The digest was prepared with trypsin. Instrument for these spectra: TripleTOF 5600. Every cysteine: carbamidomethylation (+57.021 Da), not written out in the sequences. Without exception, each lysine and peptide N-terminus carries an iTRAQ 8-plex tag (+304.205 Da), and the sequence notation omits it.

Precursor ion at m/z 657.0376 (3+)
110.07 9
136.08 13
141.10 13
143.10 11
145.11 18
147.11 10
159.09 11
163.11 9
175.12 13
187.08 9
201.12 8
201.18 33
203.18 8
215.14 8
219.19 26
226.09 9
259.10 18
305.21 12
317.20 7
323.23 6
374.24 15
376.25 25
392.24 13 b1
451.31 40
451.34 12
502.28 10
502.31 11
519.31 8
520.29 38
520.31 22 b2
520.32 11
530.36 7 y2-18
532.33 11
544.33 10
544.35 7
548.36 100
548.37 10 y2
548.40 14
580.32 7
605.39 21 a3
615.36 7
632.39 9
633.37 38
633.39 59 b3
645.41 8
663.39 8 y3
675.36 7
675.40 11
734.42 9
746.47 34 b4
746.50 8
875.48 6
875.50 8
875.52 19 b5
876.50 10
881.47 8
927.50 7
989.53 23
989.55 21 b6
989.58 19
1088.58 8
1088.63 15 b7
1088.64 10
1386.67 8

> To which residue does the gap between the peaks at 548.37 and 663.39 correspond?
With a residue mass of 115.03, aspartate (D) matches the gap of 115.02.

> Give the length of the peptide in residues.
It contains 12 residues.

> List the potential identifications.
1. SQLLENVFADPK 0.99

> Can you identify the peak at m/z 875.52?
At m/z 875.52 the ion is b5, which denotes the first 5 residues (SQLLE), charge 1+.

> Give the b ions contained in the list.
b1, b2, b3, b4, b5, b6 and b7.

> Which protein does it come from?
Pyruvate dehydrogenase E1 component subunit alpha (Ahy_A02g009653, A0A445EHL8), residues 2351 to 2362 (shared; other genes: 2).

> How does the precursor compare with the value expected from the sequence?
The expected m/z is 657.0453, making the error -11.8 ppm.